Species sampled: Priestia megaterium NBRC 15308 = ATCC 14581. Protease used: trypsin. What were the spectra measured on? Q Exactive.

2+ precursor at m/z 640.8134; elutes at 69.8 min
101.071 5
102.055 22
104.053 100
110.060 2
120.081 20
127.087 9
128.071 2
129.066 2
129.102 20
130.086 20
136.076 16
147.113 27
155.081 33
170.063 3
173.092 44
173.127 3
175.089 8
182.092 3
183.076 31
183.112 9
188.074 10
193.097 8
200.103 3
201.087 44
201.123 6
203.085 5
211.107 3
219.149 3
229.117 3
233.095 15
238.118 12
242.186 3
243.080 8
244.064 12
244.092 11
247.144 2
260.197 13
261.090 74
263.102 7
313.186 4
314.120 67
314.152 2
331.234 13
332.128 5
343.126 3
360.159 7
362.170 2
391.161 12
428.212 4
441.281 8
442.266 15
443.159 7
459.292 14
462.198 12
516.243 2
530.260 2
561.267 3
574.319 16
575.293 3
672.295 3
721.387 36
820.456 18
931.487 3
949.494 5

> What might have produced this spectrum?
EAMEVFDQALK (very strong, 99%)

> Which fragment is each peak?
101.071 (imm(Q)), 102.055 (a1), 104.053 (imm(M)), 120.081 (imm(F)), 129.102 (y1-H2O), 130.086 (y1-NH3), 147.113 (y1), 173.092 (a2), 175.089 (internal AM-CO), 183.076 (b2-H2O), 200.103 (internal QA), 201.087 (b2), 201.123 (internal EV-CO), 203.085 (internal AM), 211.107 (internal EV-H2O), 219.149 (internal VF-CO), 229.117 (internal EV), 233.095 (internal ME-CO), 242.186 (y2-H2O), 243.080 (internal ME-H2O), 244.092 (internal DQ), 247.144 (internal VF), 260.197 (y2), 261.090 (internal ME), 263.102 (internal FD), 313.186 (internal QAL), 314.120 (b3-H2O), 331.234 (y3), 332.128 (b3), 360.159 (internal MEV), 362.170 (internal VFD), 391.161 (internal FDQ), 428.212 (internal DQAL), 441.281 (y4-H2O), 442.266 (y4-NH3), 443.159 (b4-H2O), 459.292 (y4), 462.198 (internal FDQA), 574.319 (y5), 721.387 (y6), 820.456 (y7), 931.487 (y8-H2O), 949.494 (y8)

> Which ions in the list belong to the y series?
y1, y2, y3, y4, y5, y6, y7 and y8.

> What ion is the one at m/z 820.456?
Assignment for m/z 820.456: y7, i.e. the last 7 residues (VFDQALK), charge 1+.

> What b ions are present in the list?
b2 and b3.

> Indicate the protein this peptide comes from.
Small ribosomal subunit protein uS7 (rpsG, A0A0B6A5Y4), residues 57 to 67.